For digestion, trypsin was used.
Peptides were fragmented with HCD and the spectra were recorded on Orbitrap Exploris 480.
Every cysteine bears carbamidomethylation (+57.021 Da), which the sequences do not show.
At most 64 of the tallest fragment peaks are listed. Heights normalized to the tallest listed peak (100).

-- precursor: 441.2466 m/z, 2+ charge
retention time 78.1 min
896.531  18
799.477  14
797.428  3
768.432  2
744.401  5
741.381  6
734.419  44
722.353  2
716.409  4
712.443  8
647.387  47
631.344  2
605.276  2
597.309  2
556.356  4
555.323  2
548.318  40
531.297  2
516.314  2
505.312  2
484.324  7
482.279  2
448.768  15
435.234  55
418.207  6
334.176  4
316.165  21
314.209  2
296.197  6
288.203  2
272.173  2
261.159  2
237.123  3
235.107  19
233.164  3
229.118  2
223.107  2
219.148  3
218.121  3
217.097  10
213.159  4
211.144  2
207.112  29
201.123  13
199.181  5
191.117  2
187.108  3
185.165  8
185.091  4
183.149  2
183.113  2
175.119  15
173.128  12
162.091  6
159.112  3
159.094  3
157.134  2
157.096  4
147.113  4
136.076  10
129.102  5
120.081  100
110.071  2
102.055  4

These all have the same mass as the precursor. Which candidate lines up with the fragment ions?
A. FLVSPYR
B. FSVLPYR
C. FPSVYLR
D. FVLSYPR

The answer is FSVLPYR, option B.

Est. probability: 99%
Peak annotations:
120.081,immonium F
136.076,immonium Y
159.112,int(SV-CO)
175.119,y(1)
183.149,int(LP-CO)
185.165,int(VL-CO)
187.108,int(SV)
207.112,a(2)
211.144,int(LP)
213.159,int(VL)
217.097,b(2)-H2O
235.107,b(2)
316.165,b(3)-H2O
334.176,b(3)
418.207,y(3)-NH3
435.234,y(3)
531.297,y(4)-NH3
548.318,y(4)
647.387,y(5)
716.409,y(6)-H2O
734.419,y(6)
Likely also present: LSLLPSGVVRPGK (3+, m/z 441.61): y(1) 147.113, b(2) 201.123, b(3) 314.209, y(5) 556.356, y(7) 712.443, y(8) 799.477, y(9) 896.531